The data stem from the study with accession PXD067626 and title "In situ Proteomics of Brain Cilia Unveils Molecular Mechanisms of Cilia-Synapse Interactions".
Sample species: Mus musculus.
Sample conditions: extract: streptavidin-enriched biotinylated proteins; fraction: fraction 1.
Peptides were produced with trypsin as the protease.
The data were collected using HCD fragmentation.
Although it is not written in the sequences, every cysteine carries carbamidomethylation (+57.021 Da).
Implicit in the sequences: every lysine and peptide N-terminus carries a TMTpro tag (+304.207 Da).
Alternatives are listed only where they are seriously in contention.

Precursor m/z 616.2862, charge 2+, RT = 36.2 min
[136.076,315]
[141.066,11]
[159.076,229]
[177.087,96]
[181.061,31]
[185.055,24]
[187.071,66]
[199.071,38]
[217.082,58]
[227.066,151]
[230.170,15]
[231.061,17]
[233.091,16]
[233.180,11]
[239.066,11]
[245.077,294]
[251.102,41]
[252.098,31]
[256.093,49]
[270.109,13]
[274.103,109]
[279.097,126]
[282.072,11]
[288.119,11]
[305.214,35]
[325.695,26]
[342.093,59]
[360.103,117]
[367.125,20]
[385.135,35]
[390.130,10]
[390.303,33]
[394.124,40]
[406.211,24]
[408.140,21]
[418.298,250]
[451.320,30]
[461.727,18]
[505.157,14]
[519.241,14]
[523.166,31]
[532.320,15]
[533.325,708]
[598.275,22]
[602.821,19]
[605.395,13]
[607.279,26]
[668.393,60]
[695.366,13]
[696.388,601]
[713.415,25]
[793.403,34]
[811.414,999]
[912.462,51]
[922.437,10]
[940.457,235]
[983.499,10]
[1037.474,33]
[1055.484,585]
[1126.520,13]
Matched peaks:
136.076,imm. Y
159.076,y2-H2O
177.087,y2
187.071,internal DA
217.082,internal DE-CO
227.066,internal DE-H2O
245.077,internal DE
251.102,internal DY-CO
274.103,y3-H2O
279.097,internal DY
305.214,tag ion
342.093,internal DED-H2O
360.103,internal DED
390.130,internal YDE-H2O
390.303,a1
394.124,internal DYD
408.140,internal YDE
418.298,b1
523.166,internal DYDE
533.325,b2
607.279,prec-H2O++
668.393,a3
696.388,b3
793.403,b4-H2O
811.414,b4
912.462,a5
940.457,b5
1037.474,b6-H2O
1055.484,b6
1126.520,b7
Rank 1: LDYDEDAS, 99%
Theoretical neutral mass: 1230.5577 Da; Explained intensity: 90%; Cleavages seen: 7 of 7; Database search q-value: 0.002; From protein: Hsc70-interacting protein (St13, Q99L47); Organism: Mus musculus; Observed mass: 1230.558 Da; Termini: one end was not made by the enzyme; Residues the ladder does not order: none